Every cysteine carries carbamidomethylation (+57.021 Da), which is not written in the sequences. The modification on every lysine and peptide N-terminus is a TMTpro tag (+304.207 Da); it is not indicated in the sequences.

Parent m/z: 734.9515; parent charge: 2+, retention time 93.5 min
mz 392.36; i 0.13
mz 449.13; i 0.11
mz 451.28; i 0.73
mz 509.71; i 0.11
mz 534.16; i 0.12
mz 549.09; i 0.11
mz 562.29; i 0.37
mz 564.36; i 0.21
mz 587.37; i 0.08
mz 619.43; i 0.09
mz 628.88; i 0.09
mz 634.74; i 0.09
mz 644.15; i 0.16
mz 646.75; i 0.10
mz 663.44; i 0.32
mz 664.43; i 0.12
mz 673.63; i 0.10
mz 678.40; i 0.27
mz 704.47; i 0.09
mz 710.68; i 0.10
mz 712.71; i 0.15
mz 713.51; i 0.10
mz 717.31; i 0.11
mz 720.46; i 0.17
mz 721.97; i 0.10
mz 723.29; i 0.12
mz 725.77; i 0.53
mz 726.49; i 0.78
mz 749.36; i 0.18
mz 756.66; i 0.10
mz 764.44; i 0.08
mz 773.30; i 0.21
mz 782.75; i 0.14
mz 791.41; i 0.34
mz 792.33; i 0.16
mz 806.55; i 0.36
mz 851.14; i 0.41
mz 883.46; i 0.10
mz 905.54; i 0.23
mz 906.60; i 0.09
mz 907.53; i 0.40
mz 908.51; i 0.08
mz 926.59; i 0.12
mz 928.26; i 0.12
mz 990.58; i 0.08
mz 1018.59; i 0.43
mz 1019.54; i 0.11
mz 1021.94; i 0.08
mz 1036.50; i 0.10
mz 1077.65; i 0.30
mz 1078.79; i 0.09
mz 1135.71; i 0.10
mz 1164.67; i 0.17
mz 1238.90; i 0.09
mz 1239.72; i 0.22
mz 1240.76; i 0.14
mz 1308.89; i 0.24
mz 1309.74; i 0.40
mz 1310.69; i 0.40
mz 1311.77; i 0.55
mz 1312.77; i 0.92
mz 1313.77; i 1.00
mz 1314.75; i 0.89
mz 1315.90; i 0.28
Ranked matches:
1. SGLTGANLK 80%
2. SGLTGANIK 15%
Observed mass: 1467.888 Da
Explained peaks (top candidate):
392.36 → b1
449.13 → b2
451.28 → y1
562.29 → b3
564.36 → y2
663.44 → b4
664.43 → b4 M+1
678.40 → y3
720.46 → b5
725.77 → prec-H2O++
749.36 → y4
791.41 → b6
792.33 → b6 M+1
806.55 → y5
905.54 → b7
906.60 → b7 M+1
907.53 → y6
908.51 → y6 M+1
990.58 → a8
1018.59 → b8
1019.54 → b8 M+1
1077.65 → y8
1078.79 → y8 M+1

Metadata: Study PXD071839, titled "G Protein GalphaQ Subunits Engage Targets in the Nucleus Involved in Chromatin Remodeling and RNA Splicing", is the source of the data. Material from Homo sapiens was analysed. Sample conditions: strain: HEK293A; material: cells; extract: streptavidin pulldown of biotinylated proteins; multiplexed conditions: Galphaq(Q209L)-TurboID, Galphaq(wild type)-TurboID, TurboID-CaaX control. Enzyme: trypsin. Fragmentation was carried out by CID, with Orbitrap Fusion as the instrument. MS2 resolution: low (0.5 m/z tolerance).